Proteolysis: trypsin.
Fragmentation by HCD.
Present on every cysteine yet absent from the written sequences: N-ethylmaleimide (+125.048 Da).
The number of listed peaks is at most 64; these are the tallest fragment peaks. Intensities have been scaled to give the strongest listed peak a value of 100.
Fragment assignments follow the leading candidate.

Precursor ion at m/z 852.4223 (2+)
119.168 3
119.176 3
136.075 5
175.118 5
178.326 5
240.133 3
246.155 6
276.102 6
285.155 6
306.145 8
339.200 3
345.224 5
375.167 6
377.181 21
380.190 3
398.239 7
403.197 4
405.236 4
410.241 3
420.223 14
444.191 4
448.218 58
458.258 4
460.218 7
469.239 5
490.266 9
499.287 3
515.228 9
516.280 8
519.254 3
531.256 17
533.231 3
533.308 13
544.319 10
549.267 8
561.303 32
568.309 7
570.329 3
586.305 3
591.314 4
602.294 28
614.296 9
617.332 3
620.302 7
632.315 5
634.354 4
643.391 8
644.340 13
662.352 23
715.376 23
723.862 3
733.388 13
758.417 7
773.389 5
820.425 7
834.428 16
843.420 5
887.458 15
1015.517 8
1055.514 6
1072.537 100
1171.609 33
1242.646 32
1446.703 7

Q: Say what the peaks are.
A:
175.118	y1
240.133	b3-H2O
246.155	y2
276.102	internal-GM(+15.99)A
285.155	internal-VGQ
345.224	y3
375.167	internal-VGM(+15.99)A
398.239	internal-VAQV
444.191	b5-H2O
469.239	b6-CH4SO
515.228	b6-H2O
533.231	b6
544.319	y5
568.309	b7-CH4SO
586.305	y11^2+
614.296	b7-H2O
632.315	b7
643.391	y6
723.862	y14^2+
758.417	y7
773.389	y15^2+
820.425	precursor-CH4SO^2+
843.420	precursor-H2O^2+
887.458	y8
1015.517	y9
1055.514	y10-NH3
1072.537	y10
1171.609	y11
1242.646	y12
1446.703	y14

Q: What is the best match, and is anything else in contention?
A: {"GTVGM(+15.99)AVGQEDVAQVAR": "99%"}